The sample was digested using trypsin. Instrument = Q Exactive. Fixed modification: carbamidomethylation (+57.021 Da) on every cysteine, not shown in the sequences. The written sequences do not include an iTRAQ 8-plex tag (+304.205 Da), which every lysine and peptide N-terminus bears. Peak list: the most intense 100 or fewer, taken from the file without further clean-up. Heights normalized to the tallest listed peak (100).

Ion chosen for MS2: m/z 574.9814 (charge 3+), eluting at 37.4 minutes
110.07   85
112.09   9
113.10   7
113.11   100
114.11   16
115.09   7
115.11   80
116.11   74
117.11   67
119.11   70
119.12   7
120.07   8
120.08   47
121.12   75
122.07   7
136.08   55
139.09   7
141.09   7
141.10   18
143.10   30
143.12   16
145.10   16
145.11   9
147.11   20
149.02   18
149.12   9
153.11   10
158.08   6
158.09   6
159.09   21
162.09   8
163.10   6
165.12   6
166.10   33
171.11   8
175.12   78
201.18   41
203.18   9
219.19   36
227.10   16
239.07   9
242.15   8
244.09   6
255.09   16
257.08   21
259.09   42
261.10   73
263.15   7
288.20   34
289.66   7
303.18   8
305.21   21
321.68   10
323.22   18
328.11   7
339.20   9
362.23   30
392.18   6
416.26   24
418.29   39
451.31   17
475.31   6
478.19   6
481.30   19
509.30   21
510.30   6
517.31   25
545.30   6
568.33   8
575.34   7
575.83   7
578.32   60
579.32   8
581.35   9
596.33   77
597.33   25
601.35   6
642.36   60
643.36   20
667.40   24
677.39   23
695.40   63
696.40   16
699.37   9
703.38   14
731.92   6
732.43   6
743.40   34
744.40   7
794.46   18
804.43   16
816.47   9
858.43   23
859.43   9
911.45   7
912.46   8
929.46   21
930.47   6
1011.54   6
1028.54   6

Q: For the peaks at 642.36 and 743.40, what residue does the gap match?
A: With a residue mass of 101.05, threonine (T) matches the gap of 101.04.

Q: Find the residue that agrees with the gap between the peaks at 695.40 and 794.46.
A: Spacing 99.06 -> valine (V), residue mass 99.07.

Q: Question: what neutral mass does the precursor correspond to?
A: 1721.922 Da, the result of (m/z minus 1.00728) times 3.

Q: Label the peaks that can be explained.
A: 175.12 -> y(1)+ +R; 303.18 -> y(2)+ +Q; 416.26 -> y(3)+ +L; 545.30 -> y(4)+ +E; 642.36 -> y(5)+ +P; 321.68 -> y(5)++; 743.40 -> y(6)+ +T; 858.43 -> y(7)+ +D; 929.46 -> y(8)+ +A; 1028.54 -> y(9)+ +V; 362.23 -> b(1)+ +G; 509.30 -> b(2)+ +F; 596.33 -> b(3)+ +S; 695.40 -> b(4)+ +V; 794.46 -> b(5)+ +V; 158.09 -> y(1)-NH3+; 911.45 -> y(8)-H2O+; 578.32 -> b(3)-H2O+; 677.39 -> b(4)-H2O+; 481.30 -> a(2)+; 568.33 -> a(3)+; 667.40 -> a(4)+; 112.09 -> R-NH3 immonium; 305.21 -> whole tag; 113.11 -> reporter; 114.11 -> reporter; 115.11 -> reporter; 116.11 -> reporter; 117.11 -> reporter; 119.11 -> reporter; 121.12 -> reporter; 579.32 -> b(3)-H2O+ 13C; 597.33 -> b(3)+ 13C; 643.36 -> y(5)+ 13C; 696.40 -> b(4)+ 13C; 744.40 -> y(6)+ 13C; 859.43 -> y(7)+ 13C; 930.47 -> y(8)+ 13C

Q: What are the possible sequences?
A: GFSVVADTPELQR
Probability correct: 0.99

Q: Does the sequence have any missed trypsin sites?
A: No.